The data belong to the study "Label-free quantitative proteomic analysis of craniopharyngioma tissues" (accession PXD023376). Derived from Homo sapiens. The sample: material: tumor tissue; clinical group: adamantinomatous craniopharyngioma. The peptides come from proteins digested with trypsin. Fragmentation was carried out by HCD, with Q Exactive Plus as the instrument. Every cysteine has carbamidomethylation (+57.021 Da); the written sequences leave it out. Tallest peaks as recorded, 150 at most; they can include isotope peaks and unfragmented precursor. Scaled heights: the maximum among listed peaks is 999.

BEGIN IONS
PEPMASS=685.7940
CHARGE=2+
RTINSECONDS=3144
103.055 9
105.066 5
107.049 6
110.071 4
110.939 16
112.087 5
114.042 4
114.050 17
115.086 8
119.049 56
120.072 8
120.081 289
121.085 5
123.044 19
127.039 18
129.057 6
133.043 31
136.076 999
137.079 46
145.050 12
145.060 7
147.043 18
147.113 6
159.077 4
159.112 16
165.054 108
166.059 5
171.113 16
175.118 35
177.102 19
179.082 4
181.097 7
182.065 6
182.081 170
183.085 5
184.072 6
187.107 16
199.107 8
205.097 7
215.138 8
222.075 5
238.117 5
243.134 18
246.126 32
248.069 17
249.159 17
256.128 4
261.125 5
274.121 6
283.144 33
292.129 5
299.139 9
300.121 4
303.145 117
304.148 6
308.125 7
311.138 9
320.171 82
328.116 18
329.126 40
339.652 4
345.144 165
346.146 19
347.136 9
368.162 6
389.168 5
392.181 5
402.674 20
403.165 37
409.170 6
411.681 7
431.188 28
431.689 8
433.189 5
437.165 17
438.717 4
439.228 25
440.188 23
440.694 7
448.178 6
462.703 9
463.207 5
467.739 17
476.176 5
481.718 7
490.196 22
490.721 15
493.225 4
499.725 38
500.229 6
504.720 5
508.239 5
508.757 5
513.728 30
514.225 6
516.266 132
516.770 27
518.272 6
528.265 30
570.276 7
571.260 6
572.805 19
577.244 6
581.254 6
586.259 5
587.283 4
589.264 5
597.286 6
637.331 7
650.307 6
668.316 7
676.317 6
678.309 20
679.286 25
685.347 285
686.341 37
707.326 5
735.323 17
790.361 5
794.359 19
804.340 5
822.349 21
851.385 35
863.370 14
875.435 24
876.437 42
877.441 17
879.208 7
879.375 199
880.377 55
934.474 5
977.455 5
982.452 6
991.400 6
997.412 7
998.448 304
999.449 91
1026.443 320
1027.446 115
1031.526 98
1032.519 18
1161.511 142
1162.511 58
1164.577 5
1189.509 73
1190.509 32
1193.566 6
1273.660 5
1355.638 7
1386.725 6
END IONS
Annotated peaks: 112.087: immonium R-NH3, 120.081: immonium F, 121.085: immonium F isotope, 133.043: immonium C(cam), 136.076: immonium Y, 137.079: immonium Y isotope, 145.060: internal-GS, 171.113: internal-PT-CO, 177.102: internal-GF-CO, 181.097: internal-PT-H2O, 182.081: y1, 183.085: y1 isotope, 199.107: internal-PT, 205.097: internal-GF, 283.144: internal-FY-CO, 292.129: internal-SGF, 303.145: b2-NH3, 304.148: b2-NH3 isotope, 311.138: internal-FY, 320.171: b2, 339.652: b5 2+, 345.144: y2, 346.146: y2 isotope, 368.162: b6 2+, 402.674: b7-H2O 2+, 403.165: b7-NH3 2+, 411.681: b7 2+, 431.188: b8-H2O 2+, 431.689: b8-H2O 2+ isotope, 440.188: b8 2+, 440.694: b8 2+ isotope, 504.720: b9-H2O 2+, 513.728: b9 2+, 514.225: b9 2+ isotope, 518.272: b4, 707.326: a6, 735.323: b6, 794.359: a7, 804.340: b7-H2O, 822.349: b7, 851.385: a8, 879.375: b8, 880.377: b8 isotope, 998.448: a9, 999.449: a9 isotope, 1026.443: b9, 1027.446: b9 isotope, 1161.511: a10, 1162.511: a10 isotope, 1189.509: b10, 1190.509: b10 isotope
Likeliest peptide: YRPTCGSGFYY (secure)
Modifications: only the fixed ones | Molecular formula: C63H83N15O18S | Precursor error: -2.0 ppm | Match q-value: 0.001 | From protein: Keratin-associated protein 13-1 (KRTAP13-1, Q8IUC0) | Protein's organism: Homo sapiens | Peptide ends: one end was not made by the enzyme | Order taken from the database: Y1-R2, P3-T4